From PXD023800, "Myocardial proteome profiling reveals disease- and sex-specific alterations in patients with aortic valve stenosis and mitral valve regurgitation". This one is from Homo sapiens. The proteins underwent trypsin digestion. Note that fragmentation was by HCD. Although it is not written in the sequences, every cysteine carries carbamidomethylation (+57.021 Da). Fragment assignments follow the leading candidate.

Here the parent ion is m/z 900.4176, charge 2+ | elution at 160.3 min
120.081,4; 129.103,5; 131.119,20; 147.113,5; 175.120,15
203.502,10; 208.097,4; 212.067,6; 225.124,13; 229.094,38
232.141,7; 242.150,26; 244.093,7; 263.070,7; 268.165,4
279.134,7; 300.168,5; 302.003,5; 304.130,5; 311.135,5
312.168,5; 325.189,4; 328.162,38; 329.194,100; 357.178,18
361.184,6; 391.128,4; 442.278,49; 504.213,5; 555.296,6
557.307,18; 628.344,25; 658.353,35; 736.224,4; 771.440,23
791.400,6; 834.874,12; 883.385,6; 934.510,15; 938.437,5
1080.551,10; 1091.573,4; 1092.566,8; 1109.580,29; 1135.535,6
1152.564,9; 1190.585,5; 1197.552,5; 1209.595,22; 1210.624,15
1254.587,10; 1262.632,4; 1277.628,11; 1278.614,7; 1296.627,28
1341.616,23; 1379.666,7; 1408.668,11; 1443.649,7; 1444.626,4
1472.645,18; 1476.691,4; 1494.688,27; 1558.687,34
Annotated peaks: 175.120 is y1 +R; 232.141 is y2 +G; 329.194 is y3 +P; 442.278 is y4 +L; 557.307 is y5 +D; 658.353 is y6 +T; 771.440 is y7 +L; 934.510 is y8 +Y; 1152.564 is y9 +W[Dioxidation]; 1209.595 is y10 +G; 1296.627 is y11 +S; 1443.649 is y12 +M[Oxidation]; 1558.687 is y13 +D; 242.150 is b2 +IQ; 357.178 is b3 +D; 504.213 is b4 +M[Oxidation]; 312.168 is y3-17; 1135.535 is y9-17; 1278.614 is y11-18; 1379.666 is y12-64; 1494.688 is y13-64; 834.874 is y14-18(2+); 225.124 is b2-17; 244.093 is int(QD); 263.070 is int(DM[Oxidation]); 268.165 is int(LPG); 391.128 is int(QDM[Oxidation])
Candidate: IQDM[Oxidation]SGW[Dioxidation]YLTDLPGR - 0.90
Elemental formula: C78H118N20O27S | Precursor mass error: +0.6 ppm | Intensity explained: 57% | Bond coverage: 13 of 14 | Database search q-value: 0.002 | Observed mass: 1798.821 Da